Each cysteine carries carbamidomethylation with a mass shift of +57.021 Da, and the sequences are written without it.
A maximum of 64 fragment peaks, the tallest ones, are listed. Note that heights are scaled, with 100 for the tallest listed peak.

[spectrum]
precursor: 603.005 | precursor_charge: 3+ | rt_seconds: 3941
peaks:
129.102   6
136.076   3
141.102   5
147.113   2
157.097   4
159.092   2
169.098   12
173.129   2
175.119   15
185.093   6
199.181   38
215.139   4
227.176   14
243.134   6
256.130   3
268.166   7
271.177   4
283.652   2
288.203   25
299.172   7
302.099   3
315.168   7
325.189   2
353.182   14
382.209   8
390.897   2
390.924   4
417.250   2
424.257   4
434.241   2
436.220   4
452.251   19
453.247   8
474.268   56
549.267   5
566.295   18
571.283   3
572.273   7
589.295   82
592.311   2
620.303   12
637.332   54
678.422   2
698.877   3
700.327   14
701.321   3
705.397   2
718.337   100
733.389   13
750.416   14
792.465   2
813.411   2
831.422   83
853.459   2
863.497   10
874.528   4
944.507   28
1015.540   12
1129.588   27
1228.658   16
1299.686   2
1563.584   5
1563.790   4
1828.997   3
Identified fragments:
| m/z | ion |
|---|---|
| 175.119 | y1 +R |
| 288.203 | y2 +L |
| 417.250 | y3 +E |
| 474.268 | y4 +G |
| 589.295 | y5 +N[Deamidated] |
| 718.337 | y6 +E |
| 831.422 | y7 +L |
| 944.507 | y8 +L |
| 1015.540 | y9 +A |
| 1129.588 | y10 +N |
| 1228.658 | y11 +V |
| 1299.686 | y12 +A |
| 698.877 | y13^2 +P |
| 227.176 | b2 +IL |
| 678.422 | b7 |
| 792.465 | b8 +N |
| 863.497 | b9 +A |
| 271.177 | y2-17 |
| 571.283 | y5-18 |
| 572.273 | y5-17 |
| 700.327 | y6-18 |
| 813.411 | y7-18 |
| 733.389 | y14-18^2 |
| 199.181 | a2 |
| 141.102 | internal-PA-28 |
| 157.097 | internal-PS-28 |
| 169.098 | internal-PA |
| 185.093 | internal-PS |
| 215.139 | internal-LE-28 |
| 243.134 | internal-LE |
| 256.130 | internal-SPA |
| 268.166 | internal-PAV |
| 299.172 | internal-NAL |
| 302.099 | internal-EN[Deamidated]G |
| 353.182 | internal-PSPA |
| 382.209 | internal-PAVN |
| 452.251 | internal-PSPAV |
| 453.247 | internal-PAVNA |
| 566.295 | internal-PSPAVN |
Leading candidate: ILPSPAVNALLEN[Deamidated]GELR
Certainty: almost certain
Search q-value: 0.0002
Order not fixed by the main ion series: P3-S4

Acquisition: Conditions of this sample: organism: Treponema phagedenis; material: cell pellet. The digesting enzyme was trypsin. MS instrument: Q Exactive.